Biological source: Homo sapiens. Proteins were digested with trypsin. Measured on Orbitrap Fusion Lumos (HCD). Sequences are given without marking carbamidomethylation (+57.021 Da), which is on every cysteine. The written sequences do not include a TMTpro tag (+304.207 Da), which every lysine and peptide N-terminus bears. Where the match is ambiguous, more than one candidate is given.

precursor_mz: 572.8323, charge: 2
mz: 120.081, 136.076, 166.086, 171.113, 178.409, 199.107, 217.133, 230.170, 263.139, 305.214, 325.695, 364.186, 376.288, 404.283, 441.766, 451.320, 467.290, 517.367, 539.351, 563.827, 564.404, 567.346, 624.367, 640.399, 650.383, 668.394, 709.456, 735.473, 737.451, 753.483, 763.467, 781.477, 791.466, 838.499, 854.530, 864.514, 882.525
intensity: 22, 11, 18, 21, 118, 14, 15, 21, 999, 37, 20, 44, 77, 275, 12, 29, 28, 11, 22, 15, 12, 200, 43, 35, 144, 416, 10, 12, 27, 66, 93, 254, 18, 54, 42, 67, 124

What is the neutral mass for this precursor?
1143.650 Da. Working: subtract the proton mass 1.00728 from the m/z, then multiply by 2.

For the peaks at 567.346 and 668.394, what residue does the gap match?
Delta = 101.048; match: threonine (T) (residue mass 101.048).

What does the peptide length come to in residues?
Length: 7 residues.

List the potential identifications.
* VYTLTPF - confident

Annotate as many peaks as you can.
imm(F) at 120.081, imm(Y) at 136.076, y1 at 166.086, int TP-CO at 171.113, int TP at 199.107, y2 at 263.139, intact tag at 305.214, y3 at 364.186, a1 at 376.288, b1 at 404.283, a2 at 539.351, p-H2O 2+ at 563.827, b2 at 567.346, a3 at 640.399, b3-H2O at 650.383, b3 at 668.394, a4 at 753.483, b4-H2O at 763.467, b4 at 781.477, a5 at 854.530, b5-H2O at 864.514, b5 at 882.525

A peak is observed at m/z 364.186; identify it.
You are looking at y3 at m/z 364.186, which corresponds to the last 3 residues (TPF), charge 1+.

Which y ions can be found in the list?
y1, y2 and y3.

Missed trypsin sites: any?
There are none.